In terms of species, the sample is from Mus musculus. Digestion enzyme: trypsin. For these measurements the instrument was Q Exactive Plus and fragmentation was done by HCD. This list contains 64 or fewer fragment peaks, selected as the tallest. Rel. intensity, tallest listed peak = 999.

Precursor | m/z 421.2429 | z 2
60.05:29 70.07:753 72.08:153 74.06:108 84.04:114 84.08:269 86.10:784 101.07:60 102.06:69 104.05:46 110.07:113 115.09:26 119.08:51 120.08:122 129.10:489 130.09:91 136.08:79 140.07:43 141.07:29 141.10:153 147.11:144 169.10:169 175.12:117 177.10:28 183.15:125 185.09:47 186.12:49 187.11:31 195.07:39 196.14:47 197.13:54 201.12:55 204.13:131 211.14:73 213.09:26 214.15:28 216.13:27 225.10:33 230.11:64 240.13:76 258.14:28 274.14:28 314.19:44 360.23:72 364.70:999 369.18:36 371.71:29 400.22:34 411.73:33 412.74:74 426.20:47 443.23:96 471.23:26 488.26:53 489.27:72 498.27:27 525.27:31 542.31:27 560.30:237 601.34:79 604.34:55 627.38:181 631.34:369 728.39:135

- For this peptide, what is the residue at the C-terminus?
  K = lysine.

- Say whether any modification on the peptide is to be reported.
  None to report.

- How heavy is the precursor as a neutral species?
  A neutral mass of 840.471 Da follows from (m/z − 1.00728) × 2.

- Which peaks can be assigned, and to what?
  147.11 (y1+), 204.13 (y2+), 489.27 (y5+), 560.30 (y6+), 631.34 (y7+), 728.39 (y8+), 364.70 (y8++), 211.14 (b2+), 129.10 (y1-H2O+), 130.09 (y1-NH3+), 186.12 (y2-H2O+), 187.11 (y2-NH3+), 183.15 (a2+), 141.10 (internal PA-CO), 169.10 (internal PA), 240.13 (internal PAA), 369.18 (internal PAAE), 426.20 (internal PAAEG), 525.27 (internal PAAEGV), 70.07 (imm(P)), 72.08 (imm(V)), 84.04 (imm(E-H2O)), 84.08 (imm(K-NH3)), 86.10 (imm(L/I)), 102.06 (imm(E))

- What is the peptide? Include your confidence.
  LPAAEGVGK, 99%

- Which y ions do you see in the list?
  y1, y2, y5, y6, y7 and y8.

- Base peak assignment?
  m/z 364.70 = y8++; the last 8 residues (PAAEGVGK), charge 2+.

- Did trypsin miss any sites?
  Count: 0.